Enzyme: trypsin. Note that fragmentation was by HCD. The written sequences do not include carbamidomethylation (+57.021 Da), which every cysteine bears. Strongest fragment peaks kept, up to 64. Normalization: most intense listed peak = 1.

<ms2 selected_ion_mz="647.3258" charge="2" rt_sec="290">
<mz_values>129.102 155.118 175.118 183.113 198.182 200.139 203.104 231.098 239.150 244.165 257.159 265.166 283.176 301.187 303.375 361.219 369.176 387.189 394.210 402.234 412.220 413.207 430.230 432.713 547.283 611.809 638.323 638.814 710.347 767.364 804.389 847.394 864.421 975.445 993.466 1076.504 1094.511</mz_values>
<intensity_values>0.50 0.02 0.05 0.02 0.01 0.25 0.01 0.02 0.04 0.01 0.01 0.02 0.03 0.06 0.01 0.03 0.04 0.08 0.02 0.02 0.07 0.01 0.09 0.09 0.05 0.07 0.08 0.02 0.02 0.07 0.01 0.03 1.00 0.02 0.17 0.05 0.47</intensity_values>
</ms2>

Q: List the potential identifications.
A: AKTEPGYGESVR, probability 0.99

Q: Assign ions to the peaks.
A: y1 (175.118), b2-NH3 (183.113), b2 (200.139), int. TE-CO (203.104), int. TE (231.098), y2-NH3 (257.159), b3-H2O (283.176), b3 (301.187), y3 (361.219), a4 (402.234), b4-H2O (412.220), b4-NH3 (413.207), b4 (430.230), y8^2+ (432.713), y5 (547.283), y11^2+ (611.809), precursor-H2O^2+ (638.323), precursor-NH3^2+ (638.814), y6 (710.347), y7 (767.364), b8 (804.389), y8-NH3 (847.394), y8 (864.421), y9-H2O (975.445), y9 (993.466), y10-H2O (1076.504), y10 (1094.511)